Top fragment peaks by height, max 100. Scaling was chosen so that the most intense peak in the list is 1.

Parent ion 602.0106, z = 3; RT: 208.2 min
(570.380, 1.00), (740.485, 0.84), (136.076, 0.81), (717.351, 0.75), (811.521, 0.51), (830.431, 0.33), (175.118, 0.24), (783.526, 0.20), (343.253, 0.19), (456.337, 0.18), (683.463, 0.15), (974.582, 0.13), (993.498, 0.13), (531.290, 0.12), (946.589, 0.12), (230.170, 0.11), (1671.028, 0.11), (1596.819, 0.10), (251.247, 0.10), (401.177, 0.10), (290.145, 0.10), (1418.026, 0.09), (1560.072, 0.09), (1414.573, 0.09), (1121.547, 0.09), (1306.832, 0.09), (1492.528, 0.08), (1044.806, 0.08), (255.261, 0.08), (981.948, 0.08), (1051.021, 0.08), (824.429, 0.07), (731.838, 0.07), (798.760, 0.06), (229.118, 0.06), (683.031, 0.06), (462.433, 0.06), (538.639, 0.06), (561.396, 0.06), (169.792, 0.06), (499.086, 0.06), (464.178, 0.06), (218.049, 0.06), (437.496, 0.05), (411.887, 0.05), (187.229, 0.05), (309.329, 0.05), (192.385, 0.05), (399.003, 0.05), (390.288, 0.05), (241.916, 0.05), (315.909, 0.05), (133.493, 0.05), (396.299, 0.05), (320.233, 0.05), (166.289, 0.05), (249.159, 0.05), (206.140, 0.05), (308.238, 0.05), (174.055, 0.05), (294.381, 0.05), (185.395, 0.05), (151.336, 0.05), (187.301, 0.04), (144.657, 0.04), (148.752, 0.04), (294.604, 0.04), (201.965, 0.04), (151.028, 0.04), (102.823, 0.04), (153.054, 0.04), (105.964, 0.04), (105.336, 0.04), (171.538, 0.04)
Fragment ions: 175.118 (y1 +R); 290.145 (y2 +D); 531.290 (y4 +IQ); 717.351 (y6 +DA); 830.431 (y7 +I); 993.498 (y8 +Y); 1121.547 (y10 +GA); 343.253 (b1 +(tmt)-L); 456.337 (b2 +L); 570.380 (b3 +N); 683.463 (b4 +L); 740.485 (b5 +G); 811.521 (b6 +A); 974.582 (b7 +Y); 401.177 (y3-NH3); 783.526 (a6); 946.589 (a7); 229.118 (int(ID)); 136.076 (Imm-Y); 230.170 (whole tag)
Potential peptides: {"(tmt)-LLNLGAYIDAIQDR": "firm, 99%"}
Chemical formula: C78[13C]4H135N20[15N]O24 | Monoisotopic mass: 1803.0093 Da | Precursor error: +0.4 ppm | Intensity explained: 66% | Backbone bonds with an ion: 11 of 13 | Protein: Palmitoyl-protein thioesterase 1 (MGAL_10B082626, A0A8B6D6E2) | Residues: 158-171

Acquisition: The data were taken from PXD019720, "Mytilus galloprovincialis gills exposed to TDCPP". organism=Mytilus galloprovincialis. Recorded for this sample: run type: fraction series; material: gills; mixed conditions: control, solvent control (acetone) and TDCPP 10 µg/L at 7 and 28 days; extract: high pH reversed-phase peptide fraction; fraction: fraction 7. The proteins underwent trypsin digestion. The measurements were made on LTQ Orbitrap Elite.